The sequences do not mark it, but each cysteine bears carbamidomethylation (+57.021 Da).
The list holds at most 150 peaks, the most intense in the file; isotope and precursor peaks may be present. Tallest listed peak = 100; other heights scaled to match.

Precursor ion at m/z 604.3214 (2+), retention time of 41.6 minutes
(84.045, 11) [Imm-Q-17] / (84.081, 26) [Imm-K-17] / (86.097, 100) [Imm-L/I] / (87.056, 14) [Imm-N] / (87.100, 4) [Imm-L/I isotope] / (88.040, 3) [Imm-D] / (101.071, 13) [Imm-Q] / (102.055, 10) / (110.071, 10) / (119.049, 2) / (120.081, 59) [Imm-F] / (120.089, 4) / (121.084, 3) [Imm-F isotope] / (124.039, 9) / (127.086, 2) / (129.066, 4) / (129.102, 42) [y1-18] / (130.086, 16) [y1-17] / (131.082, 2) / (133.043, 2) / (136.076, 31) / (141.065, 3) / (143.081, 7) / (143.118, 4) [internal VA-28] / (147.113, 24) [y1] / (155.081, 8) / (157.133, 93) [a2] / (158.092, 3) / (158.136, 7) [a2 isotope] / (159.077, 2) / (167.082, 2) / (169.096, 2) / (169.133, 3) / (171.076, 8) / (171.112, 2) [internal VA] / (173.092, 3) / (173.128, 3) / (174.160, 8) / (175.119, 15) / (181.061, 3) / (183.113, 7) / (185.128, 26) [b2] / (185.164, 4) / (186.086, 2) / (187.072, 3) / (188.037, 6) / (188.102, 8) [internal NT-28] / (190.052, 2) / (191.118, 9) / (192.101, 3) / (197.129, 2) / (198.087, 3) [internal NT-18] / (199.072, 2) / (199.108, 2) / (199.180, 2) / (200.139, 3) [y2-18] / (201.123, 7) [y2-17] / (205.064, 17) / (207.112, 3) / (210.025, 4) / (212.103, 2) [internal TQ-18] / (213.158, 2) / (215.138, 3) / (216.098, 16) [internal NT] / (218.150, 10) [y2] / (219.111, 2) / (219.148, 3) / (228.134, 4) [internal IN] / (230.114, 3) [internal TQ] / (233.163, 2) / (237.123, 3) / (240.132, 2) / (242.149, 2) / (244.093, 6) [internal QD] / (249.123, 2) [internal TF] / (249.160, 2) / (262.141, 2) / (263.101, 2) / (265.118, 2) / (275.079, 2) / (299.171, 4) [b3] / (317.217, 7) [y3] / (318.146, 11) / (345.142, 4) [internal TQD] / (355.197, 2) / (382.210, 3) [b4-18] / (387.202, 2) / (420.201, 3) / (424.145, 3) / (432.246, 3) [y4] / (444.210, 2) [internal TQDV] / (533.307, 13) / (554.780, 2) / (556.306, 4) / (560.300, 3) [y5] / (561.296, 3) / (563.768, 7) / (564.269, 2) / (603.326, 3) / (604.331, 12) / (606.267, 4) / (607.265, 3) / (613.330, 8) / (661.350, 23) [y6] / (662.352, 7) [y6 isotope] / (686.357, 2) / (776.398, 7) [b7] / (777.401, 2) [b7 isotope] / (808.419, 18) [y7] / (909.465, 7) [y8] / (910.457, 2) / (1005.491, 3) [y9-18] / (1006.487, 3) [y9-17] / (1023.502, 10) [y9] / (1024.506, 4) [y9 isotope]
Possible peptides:
* AINTFTQDVAK	confident, 99%
PTMs: none
Molecular formula: C53H86N14O18
Monoisotopic mass: 1206.6245 Da
Organism: Phaeocystis antarctica
Observed mass: 1206.628 Da
Stretches of unproven order: A1-I2

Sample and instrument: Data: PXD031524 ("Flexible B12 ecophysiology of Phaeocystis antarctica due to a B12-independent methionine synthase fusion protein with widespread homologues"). In terms of species, the sample is from Phaeocystis antarctica. Proteins were digested with trypsin. Acquisition instrument: Q Exactive.